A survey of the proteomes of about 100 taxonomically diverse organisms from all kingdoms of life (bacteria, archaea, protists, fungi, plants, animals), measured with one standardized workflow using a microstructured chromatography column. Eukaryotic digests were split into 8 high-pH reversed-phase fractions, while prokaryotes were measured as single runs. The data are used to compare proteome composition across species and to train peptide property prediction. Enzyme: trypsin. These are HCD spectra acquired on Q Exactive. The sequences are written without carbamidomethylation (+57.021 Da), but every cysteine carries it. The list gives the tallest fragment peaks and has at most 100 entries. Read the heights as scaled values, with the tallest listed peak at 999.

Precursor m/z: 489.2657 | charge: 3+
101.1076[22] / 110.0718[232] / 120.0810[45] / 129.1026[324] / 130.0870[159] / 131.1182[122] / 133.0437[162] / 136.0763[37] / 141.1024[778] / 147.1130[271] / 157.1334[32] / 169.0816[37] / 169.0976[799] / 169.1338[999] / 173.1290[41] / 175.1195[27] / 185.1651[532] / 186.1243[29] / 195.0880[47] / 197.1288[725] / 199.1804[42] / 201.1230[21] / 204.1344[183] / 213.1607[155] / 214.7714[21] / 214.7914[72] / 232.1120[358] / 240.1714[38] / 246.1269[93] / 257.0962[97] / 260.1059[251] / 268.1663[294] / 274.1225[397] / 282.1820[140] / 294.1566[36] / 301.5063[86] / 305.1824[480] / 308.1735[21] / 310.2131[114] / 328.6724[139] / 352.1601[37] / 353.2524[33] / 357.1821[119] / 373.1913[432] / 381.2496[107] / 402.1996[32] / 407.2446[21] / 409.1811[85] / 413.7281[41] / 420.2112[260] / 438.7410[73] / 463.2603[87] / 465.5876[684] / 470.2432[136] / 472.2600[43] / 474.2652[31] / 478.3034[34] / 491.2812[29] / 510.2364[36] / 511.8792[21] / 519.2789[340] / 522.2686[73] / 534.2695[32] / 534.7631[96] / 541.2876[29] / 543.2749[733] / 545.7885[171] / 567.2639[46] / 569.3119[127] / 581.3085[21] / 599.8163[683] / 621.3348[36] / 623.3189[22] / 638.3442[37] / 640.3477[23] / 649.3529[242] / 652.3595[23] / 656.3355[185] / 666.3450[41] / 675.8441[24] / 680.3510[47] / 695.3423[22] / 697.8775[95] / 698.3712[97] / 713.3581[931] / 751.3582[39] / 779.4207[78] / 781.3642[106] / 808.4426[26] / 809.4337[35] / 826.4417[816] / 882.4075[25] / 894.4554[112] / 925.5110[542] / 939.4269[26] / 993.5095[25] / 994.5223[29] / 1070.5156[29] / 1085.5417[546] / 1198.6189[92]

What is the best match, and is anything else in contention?
1) APVICVLGHVDTGK - almost certain

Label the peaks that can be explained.
101.1076: imm K
110.0718: imm H
129.1026: y1-H2O
130.0870: y1-NH3
133.0437: imm C(cam)
141.1024: a2
147.1130: y1
169.0976: b2
169.1338: PV-CO internal
185.1651: VI-CO internal
186.1243: y2-H2O
195.0880: GH internal
197.1288: PV internal
204.1344: y2
213.1607: VI internal
232.1120: CV-CO internal
240.1714: a3
246.1269: IC-CO internal
260.1059: CV internal
268.1663: b3
274.1225: IC internal
294.1566: GHV internal
305.1824: y3
308.1735: LGH internal
310.2131: PVI internal
328.6724: y6++
352.1601: HVD internal
353.2524: a4
357.1821: y7++
373.1913: VIC internal
381.2496: b4
402.1996: y4-H2O
409.1811: GHVD internal
413.7281: y8++
420.2112: y4
463.2603: y9++
465.5876: y13+++
470.2432: PVIC internal
472.2600: VICV internal
474.2652: b9++
519.2789: y5
534.2695: y10-H2O++
534.7631: y10-NH3++
543.2749: y10++
569.3119: PVICV internal
581.3085: b11++
599.8163: y11++
640.3477: b6
649.3529: y12++
656.3355: y6
695.3423: y7-H2O
697.8775: y13++
713.3581: y7
826.4417: y8
925.5110: y9
1085.5417: y10
1198.6189: y11